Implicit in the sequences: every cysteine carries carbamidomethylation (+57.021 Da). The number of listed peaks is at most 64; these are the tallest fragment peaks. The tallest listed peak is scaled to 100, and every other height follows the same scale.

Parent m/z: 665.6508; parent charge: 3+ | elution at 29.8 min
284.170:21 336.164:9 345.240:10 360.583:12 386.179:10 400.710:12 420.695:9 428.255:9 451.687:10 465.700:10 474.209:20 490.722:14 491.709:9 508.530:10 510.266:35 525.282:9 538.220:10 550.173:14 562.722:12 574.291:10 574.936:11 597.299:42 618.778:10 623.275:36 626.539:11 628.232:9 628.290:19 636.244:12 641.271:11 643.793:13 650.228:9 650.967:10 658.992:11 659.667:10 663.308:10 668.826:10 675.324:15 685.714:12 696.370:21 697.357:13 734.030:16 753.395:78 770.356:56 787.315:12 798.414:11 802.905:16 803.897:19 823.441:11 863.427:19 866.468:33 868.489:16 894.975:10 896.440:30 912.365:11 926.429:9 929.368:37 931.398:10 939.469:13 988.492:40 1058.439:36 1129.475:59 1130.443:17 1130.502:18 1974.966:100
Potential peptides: {"LHQEDFCQALGVSPEHK": 0.99}
Mods: only the fixed ones
Elemental formula: C86H131N25O28S
Theoretical neutral mass: 1993.9316 Da
Error: -0.5 ppm
Precursor neutral mass: 1993.931 Da
Order not shown by the fragments: L1-D5, P14-E15, H16-K17
Peak assignments:
284.170 21 y2
336.164 9 none
345.240 10 none
360.583 12 none
386.179 10 none
400.710 12 none
420.695 9 none
428.255 9 none
451.687 10 none
465.700 10 b7^2
474.209 20 none
490.722 14 none
491.709 9 none
508.530 10 none
510.266 35 y4
525.282 9 none
538.220 10 none
550.173 14 none
562.722 12 none
574.291 10 none
574.936 11 none
597.299 42 y5
618.778 10 none
623.275 36 b5
626.539 11 none
628.232 9 none
628.290 19 none
636.244 12 none
641.271 11 none
643.793 13 none
650.228 9 none
650.967 10 none
658.992 11 none
659.667 10 none
663.308 10 none
668.826 10 none
675.324 15 none
685.714 12 none
696.370 21 y6
697.357 13 none
734.030 16 none
753.395 78 y7
770.356 56 b6
787.315 12 none
798.414 11 none
802.905 16 none
803.897 19 none
823.441 11 none
863.427 19 none
866.468 33 y8
868.489 16 none
894.975 10 none
896.440 30 none
912.365 11 b7-H2O
926.429 9 none
929.368 37 none
931.398 10 none
939.469 13 none
988.492 40 none
1058.439 36 b8
1129.475 59 b9
1130.443 17 none
1130.502 18 none
1974.966 100 none

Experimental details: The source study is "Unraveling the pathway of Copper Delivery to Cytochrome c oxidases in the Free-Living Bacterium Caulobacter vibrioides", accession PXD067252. The biological material was derived from Caulobacter vibrioides NA1000. Experimental condition: strain: NA1000; material: whole cells. The protease used was trypsin. The mass spectrometer was timsTOF Pro.